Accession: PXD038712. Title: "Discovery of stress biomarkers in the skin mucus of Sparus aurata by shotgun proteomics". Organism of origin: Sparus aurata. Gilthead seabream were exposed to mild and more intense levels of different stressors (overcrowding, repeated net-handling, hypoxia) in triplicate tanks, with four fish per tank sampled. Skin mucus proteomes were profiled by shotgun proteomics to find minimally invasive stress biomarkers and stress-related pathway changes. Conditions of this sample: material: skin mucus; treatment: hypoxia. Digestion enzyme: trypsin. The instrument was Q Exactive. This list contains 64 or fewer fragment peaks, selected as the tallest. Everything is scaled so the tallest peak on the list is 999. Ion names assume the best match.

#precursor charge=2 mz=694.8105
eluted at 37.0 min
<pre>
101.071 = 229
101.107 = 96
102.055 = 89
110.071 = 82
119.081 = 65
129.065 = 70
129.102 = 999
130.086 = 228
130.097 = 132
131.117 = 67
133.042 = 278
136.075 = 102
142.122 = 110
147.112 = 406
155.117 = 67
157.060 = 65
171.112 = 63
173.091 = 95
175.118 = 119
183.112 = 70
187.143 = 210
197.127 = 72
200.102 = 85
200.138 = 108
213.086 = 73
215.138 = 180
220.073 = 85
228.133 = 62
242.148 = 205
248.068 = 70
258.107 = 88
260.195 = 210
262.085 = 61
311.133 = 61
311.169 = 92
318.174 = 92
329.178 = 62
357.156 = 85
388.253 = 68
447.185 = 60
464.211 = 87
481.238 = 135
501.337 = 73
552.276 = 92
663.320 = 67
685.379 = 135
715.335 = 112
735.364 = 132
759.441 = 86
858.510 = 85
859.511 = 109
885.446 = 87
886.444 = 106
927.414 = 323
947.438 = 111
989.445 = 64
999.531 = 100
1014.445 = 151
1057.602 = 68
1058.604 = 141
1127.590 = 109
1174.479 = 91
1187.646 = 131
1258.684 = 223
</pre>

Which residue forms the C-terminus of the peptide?
The residue is lysine (K).

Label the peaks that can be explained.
{"147.11": "y1", "318.17": "y3", "481.24": "y4", "552.28": "y5", "715.34": "y6", "927.41": "y8", "464.21": "y8^2+", "1014.45": "y9", "1174.48": "y10", "215.14": "b2", "129.10": "y1-H2O", "130.09": "y1-NH3", "197.13": "b2-H2O", "357.16": "b3-H2O", "187.14": "a2", "447.19": "internal PDYA", "101.11": "K immonium", "133.04": "C(cam) immonium", "136.08": "Y immonium"}

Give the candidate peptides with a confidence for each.
LTC[Carbamidomethyl]SPDYAYGNK
Assignment confidence: 99%

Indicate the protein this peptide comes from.
peptidylprolyl isomerase (fkbp1ab, A0A671WV24), residues 75 to 86.